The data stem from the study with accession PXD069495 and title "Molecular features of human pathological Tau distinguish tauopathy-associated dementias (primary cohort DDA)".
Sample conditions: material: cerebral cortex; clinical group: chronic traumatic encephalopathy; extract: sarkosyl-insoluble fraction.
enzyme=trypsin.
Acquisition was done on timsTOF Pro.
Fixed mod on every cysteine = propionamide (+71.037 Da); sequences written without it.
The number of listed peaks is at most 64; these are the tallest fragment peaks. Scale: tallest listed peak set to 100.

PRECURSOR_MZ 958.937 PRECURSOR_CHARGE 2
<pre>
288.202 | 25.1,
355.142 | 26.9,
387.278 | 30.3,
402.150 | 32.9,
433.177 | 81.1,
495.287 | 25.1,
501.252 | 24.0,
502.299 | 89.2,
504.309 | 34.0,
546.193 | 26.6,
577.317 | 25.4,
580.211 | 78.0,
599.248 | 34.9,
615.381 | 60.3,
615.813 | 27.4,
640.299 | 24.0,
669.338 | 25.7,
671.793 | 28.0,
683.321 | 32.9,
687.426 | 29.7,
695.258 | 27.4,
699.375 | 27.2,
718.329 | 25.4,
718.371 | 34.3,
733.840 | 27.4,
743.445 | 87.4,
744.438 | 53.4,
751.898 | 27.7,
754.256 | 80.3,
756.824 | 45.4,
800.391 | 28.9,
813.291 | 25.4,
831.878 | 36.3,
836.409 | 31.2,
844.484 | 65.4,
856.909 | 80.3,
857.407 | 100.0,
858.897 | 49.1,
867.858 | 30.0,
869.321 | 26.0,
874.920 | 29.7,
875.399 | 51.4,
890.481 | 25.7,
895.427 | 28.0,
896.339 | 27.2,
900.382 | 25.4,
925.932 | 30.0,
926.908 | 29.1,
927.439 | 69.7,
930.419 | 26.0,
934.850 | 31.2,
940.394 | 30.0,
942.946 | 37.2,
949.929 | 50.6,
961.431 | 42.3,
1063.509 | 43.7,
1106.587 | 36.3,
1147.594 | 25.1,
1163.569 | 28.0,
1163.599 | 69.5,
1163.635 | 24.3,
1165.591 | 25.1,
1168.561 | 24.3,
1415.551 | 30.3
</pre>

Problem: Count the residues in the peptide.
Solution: It has 17 residues.

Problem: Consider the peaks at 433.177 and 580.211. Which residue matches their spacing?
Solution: Gap of 147.034 observed, consistent with residue mass 147.035 for methionine (M) with oxidation.

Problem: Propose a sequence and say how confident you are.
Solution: {"GM(+15.99)LDM(+15.99)CGFDTGALDVIR": "confident"}

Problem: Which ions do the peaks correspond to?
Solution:
| m/z | ion |
|---|---|
| 288.202 | y2 |
| 387.278 | y3 |
| 433.177 | b4 |
| 502.299 | y4 |
| 580.211 | b5 |
| 615.381 | y5 |
| 669.338 | y12^2 |
| 733.840 | y13-18^2 |
| 743.445 | y7 |
| 754.256 | b6 |
| 844.484 | y8 |
| 856.909 | y15^2 |
| 857.407 | y15^2 iso1 |
| 930.419 | y16^2 |
| 949.929 | precursor-18^2 |
| 1106.587 | y10 |
| 1163.599 | y11 |
| 1415.551 | b13 |

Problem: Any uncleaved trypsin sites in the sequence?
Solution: None present.

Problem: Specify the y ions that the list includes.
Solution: y2, y3, y4, y5, y7, y8, y10, y11, y12, y15 and y16.

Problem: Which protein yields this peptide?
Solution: RNA-binding protein RO60 (RO60, P10155), residues 515 to 531.

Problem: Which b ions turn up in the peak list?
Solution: b4, b5, b6 and b13.